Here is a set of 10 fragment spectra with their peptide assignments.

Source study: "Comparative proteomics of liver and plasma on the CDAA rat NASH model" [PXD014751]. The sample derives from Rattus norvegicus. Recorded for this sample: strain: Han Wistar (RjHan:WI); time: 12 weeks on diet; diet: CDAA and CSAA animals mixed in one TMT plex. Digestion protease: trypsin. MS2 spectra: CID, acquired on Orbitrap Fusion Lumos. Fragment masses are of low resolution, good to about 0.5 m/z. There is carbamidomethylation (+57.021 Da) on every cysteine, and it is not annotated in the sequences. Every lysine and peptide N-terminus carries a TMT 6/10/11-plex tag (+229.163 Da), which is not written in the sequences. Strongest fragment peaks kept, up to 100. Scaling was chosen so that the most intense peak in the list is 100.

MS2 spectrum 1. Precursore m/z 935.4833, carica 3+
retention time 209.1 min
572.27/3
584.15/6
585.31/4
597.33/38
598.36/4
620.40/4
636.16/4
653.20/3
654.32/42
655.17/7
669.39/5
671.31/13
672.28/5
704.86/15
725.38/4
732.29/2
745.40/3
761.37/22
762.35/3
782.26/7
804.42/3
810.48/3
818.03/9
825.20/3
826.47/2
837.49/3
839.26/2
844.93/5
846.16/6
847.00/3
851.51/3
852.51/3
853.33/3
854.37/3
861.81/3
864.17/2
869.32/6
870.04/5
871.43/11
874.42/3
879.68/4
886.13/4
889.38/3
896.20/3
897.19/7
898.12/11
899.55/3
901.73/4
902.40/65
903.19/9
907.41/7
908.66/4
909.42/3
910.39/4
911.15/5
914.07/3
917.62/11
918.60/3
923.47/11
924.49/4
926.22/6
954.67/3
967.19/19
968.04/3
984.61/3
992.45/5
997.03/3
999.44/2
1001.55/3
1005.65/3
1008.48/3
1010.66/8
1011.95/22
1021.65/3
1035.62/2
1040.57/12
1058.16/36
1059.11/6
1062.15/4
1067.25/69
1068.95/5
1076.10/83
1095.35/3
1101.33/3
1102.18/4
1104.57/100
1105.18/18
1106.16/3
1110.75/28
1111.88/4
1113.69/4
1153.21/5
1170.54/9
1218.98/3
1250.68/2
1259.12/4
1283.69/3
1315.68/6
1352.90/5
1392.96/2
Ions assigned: 597.33 = y5, 654.32 = y6 +G, 1010.66 = y10, 1170.54 = y11 +C, 1283.69 = y12 +L, 851.51 = b6, 704.86 = b11++, 761.37 = b12++ +L, 818.03 = b13++ +L, 898.12 = b14++ +C, 1011.95 = b16++ +LD, 1040.57 = b17++ +G, 1076.10 = b18++ +A, 1104.57 = b19++ +G, 1067.25 = b18-H2O++, 598.36 = y5 isotope, 655.17 = y6 isotope
Best candidate: NVGHTLEVEEALLCLDGAGPPDLR
Probability correct: 99%
Mods: only the fixed ones; Precursor error: -3.4 ppm; Bonds covered: 9 of 23; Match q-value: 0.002; Organism: Rattus norvegicus

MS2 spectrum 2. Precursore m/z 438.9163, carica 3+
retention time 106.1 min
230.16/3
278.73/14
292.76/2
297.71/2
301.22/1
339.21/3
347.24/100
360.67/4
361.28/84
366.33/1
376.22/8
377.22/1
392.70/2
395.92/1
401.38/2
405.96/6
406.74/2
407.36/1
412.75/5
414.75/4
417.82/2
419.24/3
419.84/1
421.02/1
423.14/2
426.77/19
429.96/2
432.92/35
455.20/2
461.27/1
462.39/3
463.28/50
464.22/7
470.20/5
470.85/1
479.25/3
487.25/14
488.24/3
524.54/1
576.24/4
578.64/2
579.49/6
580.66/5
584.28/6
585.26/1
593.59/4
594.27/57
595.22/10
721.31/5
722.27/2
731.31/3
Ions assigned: 376.22 = y1 +K, 463.28 = y2 +S, 594.27 = y3 +M, 731.31 = y4 +H, 414.75 = y5++ +P, 487.25 = b2 +AW, 584.28 = b3 +P, 721.31 = b4 +H, 361.28 = b4++, 426.77 = b5++ +M, 576.24 = y3-H2O, 432.92 = precursor-H2O+++, 377.22 = y1 isotope, 464.22 = y2 isotope, 488.24 = b2 isotope, 585.26 = b3 isotope, 595.22 = y3 isotope, 722.27 = b4 isotope
Best candidate: AWPHMSK
Probability correct: 99%
Mods: only the fixed ones; Precursor error: -3.7 ppm; Bonds covered: 5 of 6; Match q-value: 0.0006; Organism: Rattus norvegicus

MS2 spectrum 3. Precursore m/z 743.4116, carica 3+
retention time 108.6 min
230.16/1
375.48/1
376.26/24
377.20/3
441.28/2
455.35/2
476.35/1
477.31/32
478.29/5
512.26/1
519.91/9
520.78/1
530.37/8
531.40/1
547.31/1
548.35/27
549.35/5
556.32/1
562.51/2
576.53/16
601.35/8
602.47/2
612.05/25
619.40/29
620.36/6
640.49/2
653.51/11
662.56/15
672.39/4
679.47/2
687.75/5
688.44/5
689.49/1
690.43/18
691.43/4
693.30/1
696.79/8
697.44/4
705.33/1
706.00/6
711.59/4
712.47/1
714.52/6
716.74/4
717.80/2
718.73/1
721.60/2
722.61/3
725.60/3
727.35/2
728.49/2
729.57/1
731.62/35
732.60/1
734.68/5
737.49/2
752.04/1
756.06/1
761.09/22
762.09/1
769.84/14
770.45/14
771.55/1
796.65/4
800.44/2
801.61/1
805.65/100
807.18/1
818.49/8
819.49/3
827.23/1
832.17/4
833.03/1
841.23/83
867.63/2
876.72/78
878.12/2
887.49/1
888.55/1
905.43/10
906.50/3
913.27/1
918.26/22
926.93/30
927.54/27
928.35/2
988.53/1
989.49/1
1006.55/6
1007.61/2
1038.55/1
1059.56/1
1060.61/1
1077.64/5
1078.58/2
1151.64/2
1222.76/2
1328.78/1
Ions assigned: 376.26 = y1 +K, 477.31 = y2 +T, 548.35 = y3 +A, 619.40 = y4 +A, 690.43 = y5 +A, 818.49 = y6 +Q, 905.43 = y7 +S, 1006.55 = y8 +T, 1077.64 = y9 +A, 519.91 = b8++, 1151.64 = b9 +I, 576.53 = b9++, 612.05 = b10++ +A, 662.56 = b11++ +T, 706.00 = b12++ +S, 769.84 = b13++ +Q, 805.65 = b14++ +A, 841.23 = b15++ +A, 876.72 = b16++ +A, 926.93 = b17++ +T, 601.35 = y4-H2O, 672.39 = y5-H2O, 800.44 = y6-H2O, 653.51 = b11-H2O++, 696.79 = b12-H2O++, 761.09 = b13-H2O++, 918.26 = b17-H2O++, 737.49 = precursor-H2O+++, 377.20 = y1 isotope, 478.29 = y2 isotope, 549.35 = y3 isotope, 602.47 = y4-H2O isotope, 620.36 = y4 isotope, 691.43 = y5 isotope, 801.61 = y6-H2O isotope, 819.49 = y6 isotope, 906.50 = y7 isotope, 1007.61 = y8 isotope, 1078.58 = y9 isotope
Best candidate: AALAHSEEIATSQAAATK
Probability correct: 99%
Mods: only the fixed ones; Precursor error: -3.8 ppm; Bonds covered: 10 of 17; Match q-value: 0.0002

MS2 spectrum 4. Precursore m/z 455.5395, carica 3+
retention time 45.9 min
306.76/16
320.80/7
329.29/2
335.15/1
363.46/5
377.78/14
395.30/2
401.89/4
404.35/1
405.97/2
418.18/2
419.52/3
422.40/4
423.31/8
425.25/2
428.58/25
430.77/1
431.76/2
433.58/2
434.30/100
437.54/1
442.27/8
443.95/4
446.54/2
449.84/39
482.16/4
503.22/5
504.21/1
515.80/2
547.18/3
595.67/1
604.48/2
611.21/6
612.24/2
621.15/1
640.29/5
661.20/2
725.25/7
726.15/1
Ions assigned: 482.16 = y3 +M[+15.9949]CR, 611.21 = y4 +E, 725.25 = y5 +N, 503.22 = b2 +LC, 640.29 = b3 +H, 320.80 = b3++, 377.78 = b4++ +N, 442.27 = b5++ +E, 449.84 = precursor-H2O+++, 504.21 = b2 isotope, 612.24 = y4 isotope, 726.15 = y5 isotope
Best candidate: LCHNEM[+15.9949]CR
Probability correct: 99%
Mods: oxidation on M6; Precursor error: -2.3 ppm; Bonds covered: 4 of 7; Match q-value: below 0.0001; Organism: Rattus norvegicus

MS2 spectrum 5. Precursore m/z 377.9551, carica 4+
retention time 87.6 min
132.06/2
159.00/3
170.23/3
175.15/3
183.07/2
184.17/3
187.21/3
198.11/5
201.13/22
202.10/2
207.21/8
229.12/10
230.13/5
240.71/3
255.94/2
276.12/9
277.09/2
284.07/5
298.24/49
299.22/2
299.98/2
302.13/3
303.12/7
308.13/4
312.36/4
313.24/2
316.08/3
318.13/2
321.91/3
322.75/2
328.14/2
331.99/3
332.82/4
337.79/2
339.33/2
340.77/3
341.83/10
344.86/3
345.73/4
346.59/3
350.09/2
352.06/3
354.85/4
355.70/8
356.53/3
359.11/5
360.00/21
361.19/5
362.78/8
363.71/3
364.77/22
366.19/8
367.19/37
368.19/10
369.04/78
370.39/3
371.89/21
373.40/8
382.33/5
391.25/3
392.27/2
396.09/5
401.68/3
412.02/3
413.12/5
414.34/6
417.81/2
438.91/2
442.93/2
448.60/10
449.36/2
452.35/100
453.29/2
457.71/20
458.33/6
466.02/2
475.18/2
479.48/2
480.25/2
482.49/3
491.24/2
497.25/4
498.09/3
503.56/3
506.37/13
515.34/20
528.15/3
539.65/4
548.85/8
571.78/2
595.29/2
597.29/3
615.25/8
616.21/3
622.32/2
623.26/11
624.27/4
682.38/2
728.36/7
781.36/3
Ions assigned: 175.15 = y1 +R, 276.12 = y2 +T, 413.12 = y3 +H, 528.15 = y4 +D, 615.25 = y5 +S, 728.36 = y6 +L, 364.77 = y6++, 457.71 = y8++ +SV, 515.34 = y9++ +D, 367.19 = b1 +H, 595.29 = b3 +LD, 298.24 = b3++, 341.83 = b4++ +S, 781.36 = b5 +V, 548.85 = b8++ +LSD, 355.70 = y6-H2O++, 506.37 = y9-H2O++, 452.35 = a2, 373.40 = precursor-H2O++++, 368.19 = b1 isotope, 616.21 = y5 isotope
Best candidate: HLDSVLSDHTR
Probability correct: 99%
Mods: only the fixed ones; Precursor error: -2.2 ppm; Bonds covered: 10 of 10; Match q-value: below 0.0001; Organism: Rattus norvegicus

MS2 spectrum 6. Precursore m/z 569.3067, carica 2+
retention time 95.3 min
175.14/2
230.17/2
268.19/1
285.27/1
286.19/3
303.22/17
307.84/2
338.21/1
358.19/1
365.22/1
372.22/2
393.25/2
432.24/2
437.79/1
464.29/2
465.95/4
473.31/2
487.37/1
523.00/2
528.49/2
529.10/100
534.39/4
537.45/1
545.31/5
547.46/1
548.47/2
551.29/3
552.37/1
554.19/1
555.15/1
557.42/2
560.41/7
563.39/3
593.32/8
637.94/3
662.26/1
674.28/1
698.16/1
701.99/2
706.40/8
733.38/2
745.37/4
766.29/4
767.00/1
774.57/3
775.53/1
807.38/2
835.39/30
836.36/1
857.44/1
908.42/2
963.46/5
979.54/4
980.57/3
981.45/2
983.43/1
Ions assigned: 303.22 = y2 +QR, 545.31 = y4 +LE, 745.37 = y6 +AE, 393.25 = b1 +Y, 464.29 = b2 +A, 593.32 = b3 +E, 706.40 = b4 +L, 835.39 = b5 +E, 963.46 = b6 +Q, 286.19 = y2-NH3, 560.41 = precursor-H2O++, 836.36 = b5 isotope
Best candidate: YAELEQR
Probability correct: 99%
Mods: only the fixed ones; Precursor error: -3.5 ppm; Bonds covered: 6 of 6; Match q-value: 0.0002; Organism: Rattus norvegicus

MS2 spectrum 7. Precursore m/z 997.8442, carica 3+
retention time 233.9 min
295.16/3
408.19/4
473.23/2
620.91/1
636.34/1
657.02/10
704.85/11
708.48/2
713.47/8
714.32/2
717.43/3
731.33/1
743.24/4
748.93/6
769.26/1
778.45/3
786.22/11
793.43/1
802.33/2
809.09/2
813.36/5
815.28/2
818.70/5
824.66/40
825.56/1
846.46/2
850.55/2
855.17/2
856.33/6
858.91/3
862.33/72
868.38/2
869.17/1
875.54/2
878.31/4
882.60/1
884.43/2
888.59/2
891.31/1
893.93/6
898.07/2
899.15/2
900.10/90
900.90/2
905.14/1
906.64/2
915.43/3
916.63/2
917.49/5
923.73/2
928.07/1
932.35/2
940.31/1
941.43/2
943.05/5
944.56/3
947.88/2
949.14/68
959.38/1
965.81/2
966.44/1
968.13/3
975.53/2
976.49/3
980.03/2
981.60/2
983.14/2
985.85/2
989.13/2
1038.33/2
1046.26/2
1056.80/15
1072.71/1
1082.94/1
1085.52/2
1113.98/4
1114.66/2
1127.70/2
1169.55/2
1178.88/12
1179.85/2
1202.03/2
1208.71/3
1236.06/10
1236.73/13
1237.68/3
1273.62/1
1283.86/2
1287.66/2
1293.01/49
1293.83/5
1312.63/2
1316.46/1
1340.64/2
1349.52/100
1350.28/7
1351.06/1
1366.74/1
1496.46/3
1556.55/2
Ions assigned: 295.16 = y2 +FE, 408.19 = y3 +L, 1038.33 = y16++, 917.49 = b7, 657.02 = b11++, 713.47 = b12++ +L, 813.36 = b14++ +AE, 1056.80 = b16++ +EK, 1113.98 = b17++ +D, 1178.88 = b18++ +E, 1236.06 = b19++ +D, 1293.01 = b20++ +L, 1349.52 = b21++ +L, 1208.71 = y19-H2O++, 704.85 = b12-H2O++ or b12-NH3++, 862.33 = y7-H2O or b20+++
Best candidate: AAGEVMEPANLLAEEKDEDLLFE
Probability correct: 99%
Mods: only the fixed ones; Precursor error: -3.1 ppm; Bonds covered: 10 of 22; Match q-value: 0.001; Organism: Rattus norvegicus

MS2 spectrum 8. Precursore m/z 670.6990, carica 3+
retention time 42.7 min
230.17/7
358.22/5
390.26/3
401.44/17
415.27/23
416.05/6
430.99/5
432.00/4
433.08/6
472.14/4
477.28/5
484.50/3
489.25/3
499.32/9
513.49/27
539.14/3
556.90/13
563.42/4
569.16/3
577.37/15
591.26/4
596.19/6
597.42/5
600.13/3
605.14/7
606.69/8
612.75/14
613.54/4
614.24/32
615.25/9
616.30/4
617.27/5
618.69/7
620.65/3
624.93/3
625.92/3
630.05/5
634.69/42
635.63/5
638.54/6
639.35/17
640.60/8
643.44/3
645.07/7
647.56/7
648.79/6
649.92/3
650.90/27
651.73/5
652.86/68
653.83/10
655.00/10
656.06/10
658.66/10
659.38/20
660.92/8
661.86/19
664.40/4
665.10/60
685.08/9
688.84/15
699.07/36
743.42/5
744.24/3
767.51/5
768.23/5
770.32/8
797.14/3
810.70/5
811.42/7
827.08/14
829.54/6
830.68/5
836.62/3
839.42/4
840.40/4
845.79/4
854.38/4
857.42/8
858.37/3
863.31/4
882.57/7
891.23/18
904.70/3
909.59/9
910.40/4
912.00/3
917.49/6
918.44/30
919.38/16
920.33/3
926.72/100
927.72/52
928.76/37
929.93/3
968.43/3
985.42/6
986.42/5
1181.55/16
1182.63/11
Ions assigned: 390.26 = y3 +SQR, 477.28 = y4 +S, 614.24 = y5 +H, 743.42 = y6 +E, 857.42 = y7 +N, 985.42 = y8 +Q, 1181.55 = y10 +PV, 591.26 = y10++, 770.32 = y11++ +K, 827.08 = y12++ +N, 358.22 = b1 +Q, 472.14 = b2 +N, 829.54 = b3 +K, 415.27 = b3++, 926.72 = b4 +P, 513.49 = b5++ +V, 577.37 = b6++ +Q, 634.69 = b7++ +N, 699.07 = b8++ +E, 918.44 = b12++, 612.75 = b12+++, 909.59 = b4-NH3 or b12-H2O++, 665.10 = precursor-H2O+++, 615.25 = y5 isotope, 858.37 = y7 isotope, 927.72 = b4 isotope, 986.42 = y8 isotope, 1182.63 = y10 isotope
Best candidate: QNKPVQNEHSSQR
Probability correct: 99%
Mods: only the fixed ones; Precursor error: -2.8 ppm; Bonds covered: 11 of 12; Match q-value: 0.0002

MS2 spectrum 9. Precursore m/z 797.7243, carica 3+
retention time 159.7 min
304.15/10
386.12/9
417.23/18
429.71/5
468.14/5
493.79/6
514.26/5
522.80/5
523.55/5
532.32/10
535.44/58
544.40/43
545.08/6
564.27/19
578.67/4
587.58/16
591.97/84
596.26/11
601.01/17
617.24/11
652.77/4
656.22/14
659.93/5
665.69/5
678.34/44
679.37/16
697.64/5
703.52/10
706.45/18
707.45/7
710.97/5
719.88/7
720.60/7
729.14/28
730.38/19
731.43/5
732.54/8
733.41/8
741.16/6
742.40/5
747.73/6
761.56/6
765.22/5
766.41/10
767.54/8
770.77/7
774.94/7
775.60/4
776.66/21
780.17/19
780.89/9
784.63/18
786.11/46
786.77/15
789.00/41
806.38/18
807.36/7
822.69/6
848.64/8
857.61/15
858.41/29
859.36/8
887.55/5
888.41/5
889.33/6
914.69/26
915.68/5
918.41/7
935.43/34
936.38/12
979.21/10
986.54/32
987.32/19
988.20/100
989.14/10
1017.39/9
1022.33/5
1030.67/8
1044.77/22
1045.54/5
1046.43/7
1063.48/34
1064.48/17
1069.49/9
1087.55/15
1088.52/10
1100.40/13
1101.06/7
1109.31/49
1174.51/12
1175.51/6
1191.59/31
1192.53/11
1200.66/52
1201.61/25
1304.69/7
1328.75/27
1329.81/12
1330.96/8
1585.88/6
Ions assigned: 304.15 = y2 +ER, 417.23 = y3 +L, 564.27 = y4 +M[+15.9949], 678.34 = y5 +N, 806.38 = y6 +Q, 935.43 = y7 +E, 1063.48 = y8 +Q, 532.32 = y8++, 1191.59 = y9 +Q, 596.26 = y9++, 1304.69 = y10 +L, 652.77 = y10++, 703.52 = y11++ +T, 1017.39 = y16++, 617.24 = b3 +EEE, 858.41 = b5 +LQ, 986.54 = b6 +Q, 1087.55 = b7 +T, 544.40 = b7++, 1200.66 = b8 +L, 601.01 = b8++, 1328.75 = b9 +Q, 729.14 = b10++ +Q, 1585.88 = b11 +E, 857.61 = b12++ +Q, 914.69 = b13++ +N, 988.20 = b14++ +M[+15.9949], 1044.77 = b15++ +L, 1109.31 = b16++ +E, 918.41 = y7-NH3, 1046.43 = y8-NH3, 1174.51 = y9-NH3, 1069.49 = b7-H2O, 591.97 = b8-H2O++, 719.88 = b10-H2O++, 784.63 = b11-H2O++, 979.21 = b14-H2O++, 679.37 = y5 isotope, 807.36 = y6 isotope, 859.36 = b5 isotope, 936.38 = y7 isotope, 1064.48 = y8 isotope, 1088.52 = b7 isotope, 1175.51 = y9-NH3 isotope, 1192.53 = y9 isotope, 1201.61 = b8 isotope, 1329.81 = b9 isotope
Best candidate: EEELQQTLQQEQNM[+15.9949]LER
Probability correct: 99%
Mods: oxidation on M14; Precursor error: -3.2 ppm; Bonds covered: 14 of 16; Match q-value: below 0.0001; Organism: Rattus norvegicus

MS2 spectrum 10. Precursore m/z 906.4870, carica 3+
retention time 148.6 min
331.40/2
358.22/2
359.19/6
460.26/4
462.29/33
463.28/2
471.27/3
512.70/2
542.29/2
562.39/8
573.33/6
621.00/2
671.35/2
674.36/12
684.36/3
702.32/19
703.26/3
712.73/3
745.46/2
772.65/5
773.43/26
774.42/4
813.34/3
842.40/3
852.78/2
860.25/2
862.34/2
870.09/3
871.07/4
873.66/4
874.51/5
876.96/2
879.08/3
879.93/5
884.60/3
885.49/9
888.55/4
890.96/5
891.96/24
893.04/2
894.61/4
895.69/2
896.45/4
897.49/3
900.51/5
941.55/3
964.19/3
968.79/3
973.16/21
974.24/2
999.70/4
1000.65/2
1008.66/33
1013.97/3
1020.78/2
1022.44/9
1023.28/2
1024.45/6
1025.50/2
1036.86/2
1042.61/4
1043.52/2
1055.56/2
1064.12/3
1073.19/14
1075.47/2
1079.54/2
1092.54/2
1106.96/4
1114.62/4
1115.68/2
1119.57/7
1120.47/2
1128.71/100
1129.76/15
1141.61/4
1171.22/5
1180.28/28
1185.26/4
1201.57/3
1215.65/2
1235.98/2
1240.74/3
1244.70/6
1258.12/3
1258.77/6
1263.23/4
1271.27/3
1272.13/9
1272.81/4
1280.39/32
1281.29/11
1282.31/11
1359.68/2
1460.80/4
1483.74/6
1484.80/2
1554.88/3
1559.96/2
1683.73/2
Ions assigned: 462.29 = y4, 674.36 = y6 +PD, 973.16 = y19++, 1008.66 = y20++ +A, 1073.19 = y21++ +E, 1180.28 = y23++ +TL, 359.19 = b1 +E, 460.26 = b2 +T, 573.33 = b3 +L, 702.32 = b4 +E, 773.43 = b5 +A, 941.55 = b7 +PA, 1042.61 = b8 +T, 1141.61 = b9 +V, 1240.74 = b10 +V, 1022.44 = b18++, 1128.71 = b20++ +PD, 1185.26 = b21++ +I, 1272.13 = b23++ +SS, 1114.62 = y10-NH3, 1201.57 = y11-NH3, 1359.68 = y13-NH3, 684.36 = b4-H2O, 745.46 = a5, 463.28 = y4 isotope, 703.26 = b4 isotope, 774.42 = b5 isotope, 1043.52 = b8 isotope, 1115.68 = y10-NH3 isotope
Best candidate: ETLEAPATVVTTGSSLTRPDISSR
Probability correct: 99%
Mods: only the fixed ones; Precursor error: -2.0 ppm; Bonds covered: 13 of 23; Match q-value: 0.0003; Organism: Rattus norvegicus